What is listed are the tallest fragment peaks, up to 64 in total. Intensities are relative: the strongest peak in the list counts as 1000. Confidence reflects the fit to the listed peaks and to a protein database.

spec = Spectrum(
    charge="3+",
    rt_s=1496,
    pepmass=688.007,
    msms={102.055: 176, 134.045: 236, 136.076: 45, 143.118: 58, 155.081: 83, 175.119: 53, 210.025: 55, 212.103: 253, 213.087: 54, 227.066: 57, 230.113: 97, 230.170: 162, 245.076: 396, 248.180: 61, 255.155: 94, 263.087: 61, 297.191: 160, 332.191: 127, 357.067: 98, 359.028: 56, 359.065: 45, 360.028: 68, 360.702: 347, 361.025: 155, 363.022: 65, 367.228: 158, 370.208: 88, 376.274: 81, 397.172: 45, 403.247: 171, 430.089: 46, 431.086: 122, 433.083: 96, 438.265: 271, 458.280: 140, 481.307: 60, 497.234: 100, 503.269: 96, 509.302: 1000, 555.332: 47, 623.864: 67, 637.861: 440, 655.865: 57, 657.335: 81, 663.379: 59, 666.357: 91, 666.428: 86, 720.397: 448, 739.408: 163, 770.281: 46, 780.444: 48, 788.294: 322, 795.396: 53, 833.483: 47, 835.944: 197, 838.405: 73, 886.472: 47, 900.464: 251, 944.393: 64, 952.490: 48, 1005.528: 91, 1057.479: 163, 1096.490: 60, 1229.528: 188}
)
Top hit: (+229.16)-HAAPGGIGDLRPPSDEED [99%]
Formula: C84[13C]4H137N24[15N]O32 | Theoretical neutral mass: 2060.9966 Da | Intensity explained: 68%
Peak labels: 102.055 -> Imm-E, 134.045 -> y1, 155.081 -> int. PG, 212.103 -> int. PGG, 230.170 -> tag ion, 245.076 -> y2-H2O, 255.155 -> b3^2, 263.087 -> y2, 332.191 -> b5^2, 360.702 -> b6^2, 367.228 -> b1, 397.172 -> int. PPSD, 438.265 -> b2, 481.307 -> a3, 497.234 -> int. PGGIGD, 503.269 -> b9^2, 509.302 -> b3, 637.861 -> b11^2, 663.379 -> b5, 720.397 -> b6, 770.281 -> y7-H2O, 788.294 -> y7, 833.483 -> b7, 835.944 -> b15^2, 900.464 -> b16^2, 944.393 -> y8, 1005.528 -> b9, 1057.479 -> y9, 1229.528 -> y11

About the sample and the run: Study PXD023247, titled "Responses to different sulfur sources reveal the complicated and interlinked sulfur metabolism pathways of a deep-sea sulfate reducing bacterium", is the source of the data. The analysed material came from Oceanidesulfovibrio marinus. Recorded for this sample: run type: fraction series; strain: CS1; material: cells. Proteolysis was carried out with trypsin. The fragmentation method was HCD, and the measurements were made on Q Exactive Plus.